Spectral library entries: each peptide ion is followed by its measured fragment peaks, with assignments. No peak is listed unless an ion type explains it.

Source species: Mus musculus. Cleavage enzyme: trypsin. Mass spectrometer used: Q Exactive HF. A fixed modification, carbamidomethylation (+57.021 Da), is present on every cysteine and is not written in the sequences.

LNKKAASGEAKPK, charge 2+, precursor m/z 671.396
"1098.633","0.18" (b11);
"986.557","0.25" (y10);
"970.530","0.23" (b10);
"858.469","0.51" (y9);
"787.426","0.30" (y8);
"662.885","0.12" (precursor-NH3++);
"606.340","0.12" (y12-NH3++);
"557.834","0.22" (y11++);
"555.355","0.14" (b5);
"443.297","0.12" (y4);
"257.198","0.13" (int(KK));
"244.166","1.00" (y2);
"243.145","0.10" (int(NK));
"228.135","0.16" (b2);
"226.155","0.29" (y2-H2O);
"200.139","0.14" (a2);
"147.113","0.13" (y1);
"129.102","0.85" (y1-H2O)
Probability: 0.99